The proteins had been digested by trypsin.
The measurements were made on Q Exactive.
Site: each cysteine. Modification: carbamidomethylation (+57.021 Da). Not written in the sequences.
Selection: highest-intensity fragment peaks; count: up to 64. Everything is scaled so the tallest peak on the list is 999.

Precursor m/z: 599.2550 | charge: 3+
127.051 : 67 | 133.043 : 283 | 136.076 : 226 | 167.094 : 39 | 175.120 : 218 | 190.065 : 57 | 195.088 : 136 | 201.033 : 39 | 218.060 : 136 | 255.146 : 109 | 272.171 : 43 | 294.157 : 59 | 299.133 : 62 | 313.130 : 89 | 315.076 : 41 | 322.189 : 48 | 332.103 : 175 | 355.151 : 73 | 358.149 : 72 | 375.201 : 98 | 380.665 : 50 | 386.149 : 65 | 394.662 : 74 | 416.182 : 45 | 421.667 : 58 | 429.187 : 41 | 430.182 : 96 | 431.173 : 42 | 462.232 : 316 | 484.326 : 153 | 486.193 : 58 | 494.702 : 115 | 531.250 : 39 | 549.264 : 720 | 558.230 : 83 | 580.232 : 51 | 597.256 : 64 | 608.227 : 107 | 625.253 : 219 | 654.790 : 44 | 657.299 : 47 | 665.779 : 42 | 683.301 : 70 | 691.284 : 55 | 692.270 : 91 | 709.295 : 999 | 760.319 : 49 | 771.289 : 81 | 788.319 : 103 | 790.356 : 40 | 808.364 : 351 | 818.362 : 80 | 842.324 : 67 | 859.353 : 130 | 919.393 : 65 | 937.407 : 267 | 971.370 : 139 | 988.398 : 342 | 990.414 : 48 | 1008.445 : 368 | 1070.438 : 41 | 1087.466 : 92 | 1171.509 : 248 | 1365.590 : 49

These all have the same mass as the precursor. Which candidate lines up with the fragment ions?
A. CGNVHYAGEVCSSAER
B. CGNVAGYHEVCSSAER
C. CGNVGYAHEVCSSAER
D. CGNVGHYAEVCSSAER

Result: D, CGNVGHYAEVCSSAER. Match counts for b and y ions: 19 for A, 19 for B, 20 for C and 26 for D.

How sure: 99%
Fragment ions: y1 at 175.120, y3 at 375.201, y4 at 462.232, y5 at 549.264, y6 at 709.295, y6++ at 355.151, y7 at 808.364, y8 at 937.407, y9 at 1008.445, y10 at 1171.509, y11++ at 654.790, y12 at 1365.590, y12++ at 683.301, y15++ at 818.362, b2 at 218.060, b3 at 332.103, b4 at 431.173, b6 at 625.253, b6++ at 313.130, b7 at 788.319, b7++ at 394.662, b8 at 859.353, b8++ at 430.182, b9 at 988.398, b9++ at 494.702, b10 at 1087.466, y5-H2O at 531.250, y6-H2O at 691.284, y6-NH3 at 692.270, y7-H2O at 790.356, y8-H2O at 919.393, b3-NH3 at 315.076, b6-NH3 at 608.227, b7-NH3 at 771.289, b7-NH3++ at 386.149, b8-NH3 at 842.324, b8-NH3++ at 421.667, b9-NH3 at 971.370, b9-NH3++ at 486.193, b10-NH3 at 1070.438, a1 at 133.043, a2 at 190.065, a6 at 597.256, a7 at 760.319, int GH-CO at 167.094, int GH at 195.088, int VGH at 294.157, int GHY at 358.149, int GHYA at 429.187, imm. Y at 136.076